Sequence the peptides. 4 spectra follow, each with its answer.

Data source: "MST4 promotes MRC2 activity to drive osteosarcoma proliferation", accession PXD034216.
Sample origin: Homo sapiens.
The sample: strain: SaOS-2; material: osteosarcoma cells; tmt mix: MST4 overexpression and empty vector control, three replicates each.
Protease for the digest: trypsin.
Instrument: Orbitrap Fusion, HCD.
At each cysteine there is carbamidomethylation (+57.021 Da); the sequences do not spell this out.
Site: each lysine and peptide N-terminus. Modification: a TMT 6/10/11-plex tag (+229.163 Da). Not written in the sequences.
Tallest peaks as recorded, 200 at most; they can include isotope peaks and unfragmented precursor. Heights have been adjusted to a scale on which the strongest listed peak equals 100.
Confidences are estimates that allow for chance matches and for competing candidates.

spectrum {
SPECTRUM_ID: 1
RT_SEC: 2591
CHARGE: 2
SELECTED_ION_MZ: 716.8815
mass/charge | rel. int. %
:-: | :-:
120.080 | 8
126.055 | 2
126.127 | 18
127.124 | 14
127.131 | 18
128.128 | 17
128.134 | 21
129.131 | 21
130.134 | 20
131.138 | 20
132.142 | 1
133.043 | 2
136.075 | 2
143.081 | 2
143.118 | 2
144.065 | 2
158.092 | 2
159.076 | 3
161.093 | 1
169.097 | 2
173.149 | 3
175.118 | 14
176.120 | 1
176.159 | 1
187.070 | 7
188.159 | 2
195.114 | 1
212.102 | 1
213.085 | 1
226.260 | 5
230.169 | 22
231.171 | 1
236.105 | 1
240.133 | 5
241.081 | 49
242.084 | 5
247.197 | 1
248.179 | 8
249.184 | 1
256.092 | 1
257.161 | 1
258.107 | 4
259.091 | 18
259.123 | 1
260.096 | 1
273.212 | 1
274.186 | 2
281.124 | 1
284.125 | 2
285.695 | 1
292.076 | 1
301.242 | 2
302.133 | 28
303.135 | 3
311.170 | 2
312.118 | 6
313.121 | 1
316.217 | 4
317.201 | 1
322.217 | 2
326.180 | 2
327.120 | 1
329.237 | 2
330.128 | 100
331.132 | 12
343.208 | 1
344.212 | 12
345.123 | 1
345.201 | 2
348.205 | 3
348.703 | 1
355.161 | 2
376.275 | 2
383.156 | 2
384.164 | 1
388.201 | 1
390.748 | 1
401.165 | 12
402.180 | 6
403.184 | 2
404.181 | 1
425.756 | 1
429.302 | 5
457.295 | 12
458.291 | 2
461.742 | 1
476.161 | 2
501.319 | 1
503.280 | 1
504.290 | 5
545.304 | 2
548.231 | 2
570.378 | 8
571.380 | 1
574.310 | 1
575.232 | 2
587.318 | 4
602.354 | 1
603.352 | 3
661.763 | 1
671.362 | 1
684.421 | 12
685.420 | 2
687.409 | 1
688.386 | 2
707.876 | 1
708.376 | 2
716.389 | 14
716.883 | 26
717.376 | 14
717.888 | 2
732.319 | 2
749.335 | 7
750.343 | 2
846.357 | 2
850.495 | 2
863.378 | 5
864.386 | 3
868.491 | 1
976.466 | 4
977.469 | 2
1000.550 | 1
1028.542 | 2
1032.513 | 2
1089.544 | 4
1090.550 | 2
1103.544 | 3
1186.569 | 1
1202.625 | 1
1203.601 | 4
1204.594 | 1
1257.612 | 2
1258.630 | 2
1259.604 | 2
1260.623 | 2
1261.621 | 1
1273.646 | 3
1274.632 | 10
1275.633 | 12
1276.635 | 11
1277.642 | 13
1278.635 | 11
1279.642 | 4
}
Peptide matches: {"NLINPSCMVR": "99%"}
Chemical formula: C57[13C]4H106N17[15N]O17S2
Calculated monoisotopic mass: 1431.7529 Da
Bond coverage: 7 of 9
Assigned peaks: 126.127 reporter, 127.124 reporter, 127.131 reporter, 128.128 reporter, 128.134 reporter, 129.131 reporter, 130.134 reporter, 131.138 reporter, 132.142 reporter isotope, 133.043 imm C(cam), 158.092 y1-NH3, 175.118 y1, 176.120 y1 isotope, 230.169 tag ion, 231.171 tag ion isotope, 257.161 y2-NH3, 274.186 y2, 316.217 a1, 344.212 b1, 388.201 y3-NH3, 429.302 a2, 457.295 b2, 548.231 y4-NH3, 570.378 b3, 571.380 b3 isotope, 684.421 b4, 685.420 b4 isotope, 707.876 p-H2O 2+, 716.883 p 2+, 732.319 y6-NH3, 749.335 y6, 750.343 y6 isotope, 846.357 y7-NH3, 850.495 b6-H2O, 863.378 y7, 864.386 y7 isotope, 976.466 y8, 977.469 y8 isotope, 1028.542 b7, 1089.544 y9, 1090.550 y9 isotope

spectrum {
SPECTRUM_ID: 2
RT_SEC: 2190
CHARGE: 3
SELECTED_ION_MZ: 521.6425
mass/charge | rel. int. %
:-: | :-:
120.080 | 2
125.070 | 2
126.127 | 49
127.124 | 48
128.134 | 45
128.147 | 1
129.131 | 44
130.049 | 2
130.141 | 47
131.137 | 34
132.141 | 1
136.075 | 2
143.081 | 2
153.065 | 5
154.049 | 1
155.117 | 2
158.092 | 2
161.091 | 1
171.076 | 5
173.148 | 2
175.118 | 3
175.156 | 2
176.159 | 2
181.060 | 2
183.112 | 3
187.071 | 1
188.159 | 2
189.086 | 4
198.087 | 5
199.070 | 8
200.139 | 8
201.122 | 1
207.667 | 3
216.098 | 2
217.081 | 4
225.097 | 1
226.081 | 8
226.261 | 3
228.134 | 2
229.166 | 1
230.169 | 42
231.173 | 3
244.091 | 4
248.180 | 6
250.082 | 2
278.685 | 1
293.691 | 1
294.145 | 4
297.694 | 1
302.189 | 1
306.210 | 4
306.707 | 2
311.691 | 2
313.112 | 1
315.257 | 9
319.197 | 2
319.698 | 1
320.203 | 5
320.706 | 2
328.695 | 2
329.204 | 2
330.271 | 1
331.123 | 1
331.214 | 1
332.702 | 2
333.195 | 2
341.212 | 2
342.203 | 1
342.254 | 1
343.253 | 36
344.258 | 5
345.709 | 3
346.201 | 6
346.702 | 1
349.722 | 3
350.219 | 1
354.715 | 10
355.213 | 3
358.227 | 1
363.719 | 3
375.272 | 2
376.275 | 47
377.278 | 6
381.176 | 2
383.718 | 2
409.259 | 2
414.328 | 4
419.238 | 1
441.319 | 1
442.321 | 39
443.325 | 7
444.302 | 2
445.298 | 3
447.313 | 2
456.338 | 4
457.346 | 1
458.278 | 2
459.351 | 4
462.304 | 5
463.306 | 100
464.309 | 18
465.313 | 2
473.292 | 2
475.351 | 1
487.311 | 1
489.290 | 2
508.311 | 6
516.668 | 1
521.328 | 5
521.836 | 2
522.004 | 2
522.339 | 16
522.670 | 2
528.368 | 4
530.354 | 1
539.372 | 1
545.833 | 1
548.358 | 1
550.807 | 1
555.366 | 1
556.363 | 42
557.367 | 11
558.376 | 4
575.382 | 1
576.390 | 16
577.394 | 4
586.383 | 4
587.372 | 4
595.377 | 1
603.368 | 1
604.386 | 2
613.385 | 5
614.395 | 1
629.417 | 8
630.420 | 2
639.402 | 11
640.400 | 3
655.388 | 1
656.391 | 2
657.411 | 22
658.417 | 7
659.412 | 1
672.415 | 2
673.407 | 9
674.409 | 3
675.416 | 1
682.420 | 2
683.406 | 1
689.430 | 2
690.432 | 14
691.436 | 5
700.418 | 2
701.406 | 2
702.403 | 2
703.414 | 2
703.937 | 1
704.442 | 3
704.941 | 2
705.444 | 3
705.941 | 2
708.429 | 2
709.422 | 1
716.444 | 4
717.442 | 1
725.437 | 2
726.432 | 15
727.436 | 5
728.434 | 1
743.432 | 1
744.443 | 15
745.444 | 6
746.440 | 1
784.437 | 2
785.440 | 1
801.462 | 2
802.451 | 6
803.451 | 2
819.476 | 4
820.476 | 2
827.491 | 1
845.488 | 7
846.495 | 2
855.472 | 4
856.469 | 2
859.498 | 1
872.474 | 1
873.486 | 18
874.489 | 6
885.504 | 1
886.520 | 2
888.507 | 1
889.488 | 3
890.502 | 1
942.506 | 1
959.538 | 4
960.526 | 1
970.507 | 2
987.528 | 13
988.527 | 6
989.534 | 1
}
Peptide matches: {"LVNTSENLSK": "99%"}
Chemical formula: C62[13C]8H121N15[15N]2O22
Calculated monoisotopic mass: 1561.9081 Da
Bond coverage: 9 of 9
Assigned peaks: 126.127 reporter, 127.124 reporter, 128.134 reporter, 129.131 reporter, 130.141 reporter, 131.137 reporter, 132.141 reporter isotope, 161.091 int(TS-CO), 171.076 int(TS-H2O), 183.112 int(LS-H2O), 189.086 int(TS), 198.087 int(NT-H2O), 199.070 int(SE-H2O), 200.139 int(NL-CO), 201.122 int(LS), 216.098 int(NT), 217.081 int(SE), 226.081 int(EN-H2O), 228.134 int(NL), 230.169 tag ion, 231.173 tag ion isotope, 244.091 int(EN), 313.112 int(SEN-H2O), 315.257 a1, 331.123 int(SEN), 343.253 b1, 344.258 b1 isotope, 376.275 y1, 377.278 y1 isotope, 414.328 a2, 442.321 b2, 443.325 b2 isotope, 445.298 y2-H2O, 463.306 y2, 464.309 y2 isotope, 465.313 y2 2nd isotope, 528.368 a3, 556.363 b3, 557.367 b3 isotope, 558.376 y3-H2O, 576.390 y3, 577.394 y3 isotope, 629.417 a4, 630.420 a4 isotope, 639.402 b4-H2O, 640.400 b4-H2O isotope, 657.411 b4, 658.417 b4 isotope, 673.407 y4-NH3, 674.409 y4-NH3 isotope, 675.416 y4-NH3 2nd isotope, 690.432 y4, 691.436 y4 isotope, 716.444 a5, 717.442 a5 isotope, 726.432 b5-H2O, 727.436 b5-H2O isotope, 728.434 b5-H2O 2nd isotope, 744.443 b5, 745.444 b5 isotope, 801.462 y5-H2O, 802.451 y5-NH3, 803.451 y5-NH3 isotope, 819.476 y5, 820.476 y5 isotope, 845.488 a6, 846.495 a6 isotope, 855.472 b6-H2O, 856.469 b6-H2O isotope, 873.486 b6, 874.489 b6 isotope, 889.488 y6-NH3, 959.538 a7, 970.507 b7-NH3, 987.528 b7, 988.527 b7 isotope, 989.534 b7 2nd isotope

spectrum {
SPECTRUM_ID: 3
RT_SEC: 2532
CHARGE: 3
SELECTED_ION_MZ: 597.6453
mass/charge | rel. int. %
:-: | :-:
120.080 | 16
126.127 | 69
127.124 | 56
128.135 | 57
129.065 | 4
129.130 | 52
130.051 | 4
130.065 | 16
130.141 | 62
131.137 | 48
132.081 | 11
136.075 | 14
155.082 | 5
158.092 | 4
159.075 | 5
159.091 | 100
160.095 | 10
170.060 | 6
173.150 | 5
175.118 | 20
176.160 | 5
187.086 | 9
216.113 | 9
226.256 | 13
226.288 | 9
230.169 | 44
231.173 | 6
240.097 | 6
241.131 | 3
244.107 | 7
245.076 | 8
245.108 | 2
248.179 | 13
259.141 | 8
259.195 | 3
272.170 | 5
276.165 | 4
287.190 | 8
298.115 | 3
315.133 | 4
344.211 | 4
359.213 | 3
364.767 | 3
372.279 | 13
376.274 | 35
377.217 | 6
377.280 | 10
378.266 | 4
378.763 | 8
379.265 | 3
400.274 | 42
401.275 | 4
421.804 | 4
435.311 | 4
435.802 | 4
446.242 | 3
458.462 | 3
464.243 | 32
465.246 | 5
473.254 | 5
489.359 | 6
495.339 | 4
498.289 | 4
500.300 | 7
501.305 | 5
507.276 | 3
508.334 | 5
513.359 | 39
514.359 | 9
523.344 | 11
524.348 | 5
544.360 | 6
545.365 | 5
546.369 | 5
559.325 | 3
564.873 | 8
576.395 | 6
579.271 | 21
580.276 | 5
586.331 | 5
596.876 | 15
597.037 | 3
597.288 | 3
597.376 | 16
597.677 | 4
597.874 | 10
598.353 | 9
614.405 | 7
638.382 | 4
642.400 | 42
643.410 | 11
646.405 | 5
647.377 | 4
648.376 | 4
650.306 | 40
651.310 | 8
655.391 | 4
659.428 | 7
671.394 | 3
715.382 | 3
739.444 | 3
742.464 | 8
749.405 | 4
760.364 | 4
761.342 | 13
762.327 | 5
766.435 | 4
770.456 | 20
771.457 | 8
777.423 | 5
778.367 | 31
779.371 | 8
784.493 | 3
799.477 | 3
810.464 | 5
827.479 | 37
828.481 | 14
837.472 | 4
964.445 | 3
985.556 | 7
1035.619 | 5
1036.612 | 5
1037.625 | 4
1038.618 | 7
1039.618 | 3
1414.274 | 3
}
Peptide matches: {"GILEQGWQADSTTR": "99%"}
Chemical formula: C74[13C]4H124N21[15N]O26
Calculated monoisotopic mass: 1789.9162 Da
Bond coverage: 13 of 13
Assigned peaks: 126.127 reporter, 127.124 reporter, 128.135 reporter, 129.130 reporter, 130.141 reporter, 131.137 reporter, 158.092 y1-NH3, 159.091 imm W, 160.095 imm W isotope, 175.118 y1, 216.113 int(GW-CO), 230.169 tag ion, 231.173 tag ion isotope, 244.107 int(GW), 245.108 int(GW) isotope, 259.141 y2-NH3, 259.195 a1, 276.165 y2, 287.190 b1, 372.279 a2, 377.217 y3, 400.274 b2, 401.275 b2 isotope, 464.243 y4, 465.246 y4 isotope, 513.359 b3, 514.359 b3 isotope, 579.271 y5, 580.276 y5 isotope, 614.405 a4, 642.400 b4, 643.410 b4 isotope, 650.306 y6, 651.310 y6 isotope, 742.464 a5, 761.342 y7-NH3, 770.456 b5, 771.457 b5 isotope, 778.367 y7, 779.371 y7 isotope, 827.479 b6, 828.481 b6 isotope, 964.445 y8

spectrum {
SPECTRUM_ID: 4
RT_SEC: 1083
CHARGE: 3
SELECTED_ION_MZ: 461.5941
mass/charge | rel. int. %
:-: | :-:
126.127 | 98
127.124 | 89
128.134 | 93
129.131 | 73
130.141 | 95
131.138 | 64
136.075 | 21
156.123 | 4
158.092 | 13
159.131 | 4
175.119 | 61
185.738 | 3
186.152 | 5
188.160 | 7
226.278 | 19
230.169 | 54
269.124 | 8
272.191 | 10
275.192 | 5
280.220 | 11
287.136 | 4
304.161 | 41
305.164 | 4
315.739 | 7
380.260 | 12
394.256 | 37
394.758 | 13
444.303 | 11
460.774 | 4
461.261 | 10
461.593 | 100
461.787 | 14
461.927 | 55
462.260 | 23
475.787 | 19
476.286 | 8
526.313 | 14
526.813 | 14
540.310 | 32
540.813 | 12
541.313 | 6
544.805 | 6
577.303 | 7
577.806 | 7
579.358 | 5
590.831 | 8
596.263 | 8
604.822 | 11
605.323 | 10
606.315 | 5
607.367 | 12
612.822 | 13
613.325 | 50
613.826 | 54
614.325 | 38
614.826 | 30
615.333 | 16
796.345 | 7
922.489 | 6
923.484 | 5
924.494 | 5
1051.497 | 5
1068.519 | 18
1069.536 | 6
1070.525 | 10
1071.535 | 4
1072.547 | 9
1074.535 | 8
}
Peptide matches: {"KAEYEER": "98%"}
Chemical formula: C55[13C]8H101N13[15N]2O19
Calculated monoisotopic mass: 1381.7607 Da
Bond coverage: 5 of 6
Assigned peaks: 126.127 reporter, 127.124 reporter, 128.134 reporter, 129.131 reporter, 130.141 reporter, 131.138 reporter, 136.075 imm Y, 158.092 y1-NH3, 175.119 y1, 230.169 tag ion, 287.136 y2-NH3, 304.161 y2, 305.164 y2 isotope, 394.256 b3 2+, 394.758 b3 2+ isotope, 461.593 p 3+, 461.927 p 3+ isotope, 462.260 p 3+ 2nd isotope, 475.787 b4 2+, 476.286 b4 2+ isotope, 540.310 b5 2+, 540.813 b5 2+ isotope, 541.313 b5 2+ 2nd isotope, 596.263 y4, 796.345 y6